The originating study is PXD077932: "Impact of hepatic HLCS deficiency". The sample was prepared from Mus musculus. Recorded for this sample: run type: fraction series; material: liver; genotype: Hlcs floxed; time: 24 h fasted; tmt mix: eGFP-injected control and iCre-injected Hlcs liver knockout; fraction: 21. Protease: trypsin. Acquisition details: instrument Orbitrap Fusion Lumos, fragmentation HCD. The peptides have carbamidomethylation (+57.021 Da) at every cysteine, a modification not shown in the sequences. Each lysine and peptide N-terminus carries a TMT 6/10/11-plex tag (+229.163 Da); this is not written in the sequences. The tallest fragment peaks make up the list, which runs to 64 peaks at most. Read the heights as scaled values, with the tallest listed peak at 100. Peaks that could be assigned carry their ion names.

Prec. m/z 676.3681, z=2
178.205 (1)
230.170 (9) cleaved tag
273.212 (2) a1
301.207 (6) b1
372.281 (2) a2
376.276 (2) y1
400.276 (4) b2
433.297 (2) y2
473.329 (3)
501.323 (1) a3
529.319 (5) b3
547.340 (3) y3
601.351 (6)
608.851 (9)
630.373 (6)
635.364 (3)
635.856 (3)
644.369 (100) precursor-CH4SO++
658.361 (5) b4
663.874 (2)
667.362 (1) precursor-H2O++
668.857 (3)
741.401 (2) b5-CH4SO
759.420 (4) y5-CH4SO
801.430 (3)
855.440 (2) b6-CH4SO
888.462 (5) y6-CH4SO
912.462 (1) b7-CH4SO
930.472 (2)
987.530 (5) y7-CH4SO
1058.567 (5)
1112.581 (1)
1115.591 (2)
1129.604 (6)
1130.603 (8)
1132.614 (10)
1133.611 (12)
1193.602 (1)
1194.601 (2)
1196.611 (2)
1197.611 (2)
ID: AVEEM[+15.9949]NGK
Confidence: 0.90
Runners-up: none
Chemical formula: C51[13C]8H100N12[15N]2O19S
Precursor error: -0.2 ppm
Share of listed intensity explained: 64%
Order not shown by the fragments: none